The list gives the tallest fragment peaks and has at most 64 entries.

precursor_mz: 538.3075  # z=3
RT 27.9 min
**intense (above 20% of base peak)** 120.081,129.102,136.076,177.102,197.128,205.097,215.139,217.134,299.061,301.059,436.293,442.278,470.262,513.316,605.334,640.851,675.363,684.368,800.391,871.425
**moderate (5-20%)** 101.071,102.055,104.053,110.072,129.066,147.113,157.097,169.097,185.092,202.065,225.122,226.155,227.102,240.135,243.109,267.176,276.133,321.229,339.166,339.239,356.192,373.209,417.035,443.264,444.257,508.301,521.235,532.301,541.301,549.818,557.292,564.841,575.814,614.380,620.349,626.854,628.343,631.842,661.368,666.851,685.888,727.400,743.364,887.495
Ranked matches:
* ELNQIKGEVDRKLA (prob. 90%)
Calculated monoisotopic mass: 1611.8944 Da
Mass error: +3.9 ppm
Share of listed intensity explained: 13%
Cleavages seen: 4 of 13
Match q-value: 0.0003
Fragment assignments:
ion	m/z
y(8)+	887.495
y(8)++	444.257
y(9)++	508.301
y(10)++	564.841
y(12)++	685.888
y(11)-NH3++	620.349
b(2)-H2O+	225.122
b(3)-H2O+	339.166
a(1)+	102.055
a(2)+	215.139
prec-H2O+++	532.301
immonium Q	101.071

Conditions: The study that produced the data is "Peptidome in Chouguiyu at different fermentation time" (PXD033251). The biological source of the sample is Siniperca chuatsi. Recorded for this sample: material: fermented fish (Chouguiyu); treatment: spontaneous fermentation; time: 8 days fermentation; extract: peptide extract (0.01 M HCl, ethanol deproteinised). Prep note: protease digestion skipped. These are HCD spectra acquired on Q Exactive HF.